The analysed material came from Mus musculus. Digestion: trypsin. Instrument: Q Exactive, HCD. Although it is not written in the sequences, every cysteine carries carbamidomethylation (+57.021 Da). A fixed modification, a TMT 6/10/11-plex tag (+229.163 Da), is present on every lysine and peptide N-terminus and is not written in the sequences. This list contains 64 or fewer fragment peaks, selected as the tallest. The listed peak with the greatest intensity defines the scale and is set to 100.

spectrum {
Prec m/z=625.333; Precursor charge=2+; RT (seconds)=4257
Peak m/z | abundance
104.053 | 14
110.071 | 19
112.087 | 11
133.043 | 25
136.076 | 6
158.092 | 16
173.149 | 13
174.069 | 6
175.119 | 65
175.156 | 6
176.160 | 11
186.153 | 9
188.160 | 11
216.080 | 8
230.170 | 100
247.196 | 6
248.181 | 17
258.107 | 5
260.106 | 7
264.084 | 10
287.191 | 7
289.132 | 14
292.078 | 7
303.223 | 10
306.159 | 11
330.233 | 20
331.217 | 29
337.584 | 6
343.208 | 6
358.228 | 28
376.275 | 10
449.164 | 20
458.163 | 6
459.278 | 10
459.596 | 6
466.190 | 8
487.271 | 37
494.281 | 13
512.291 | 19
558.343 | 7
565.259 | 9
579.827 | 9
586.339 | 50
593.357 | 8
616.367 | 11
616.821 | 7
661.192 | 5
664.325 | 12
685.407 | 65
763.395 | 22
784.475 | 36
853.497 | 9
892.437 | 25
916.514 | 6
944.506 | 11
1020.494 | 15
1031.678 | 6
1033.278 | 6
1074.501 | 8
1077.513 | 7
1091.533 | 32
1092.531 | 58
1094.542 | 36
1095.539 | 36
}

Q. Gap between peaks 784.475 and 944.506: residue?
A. gap=160.031; residue=cysteine (C) with carbamidomethylation; residue mass=160.031

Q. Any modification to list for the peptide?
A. No modifications to list.

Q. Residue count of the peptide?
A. 8 residues long.

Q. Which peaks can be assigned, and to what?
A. 175.119: y1, 306.159: y2, 466.190: y3, 565.259: y4, 664.325: y5, 763.395: y6, 892.437: y7, 358.228: b1, 487.271: b2, 586.339: b3, 685.407: b4, 784.475: b5, 944.506: b6, 158.092: y1-NH3, 289.132: y2-NH3, 449.164: y3-NH3, 330.233: a1, 459.278: a2, 558.343: a3, 916.514: a6, 616.821: precursor-NH3++, 260.106: int. VC, 264.084: int. CM-CO, 292.078: int. CM, 104.053: imm. M, 112.087: imm. R-NH3, 133.043: imm. C(cam), 230.170: intact tag

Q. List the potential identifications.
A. QEVVVCMR
Posterior probability: 0.99
Also possible: none in contention

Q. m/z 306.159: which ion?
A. m/z 306.159 corresponds to y2, i.e. the last 2 residues (MR), charge 1+.

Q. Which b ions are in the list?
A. b1, b2, b3, b4, b5 and b6.

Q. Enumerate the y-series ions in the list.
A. y1, y2, y3, y4, y5, y6 and y7.

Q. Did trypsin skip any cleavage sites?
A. Missed cleavages: none.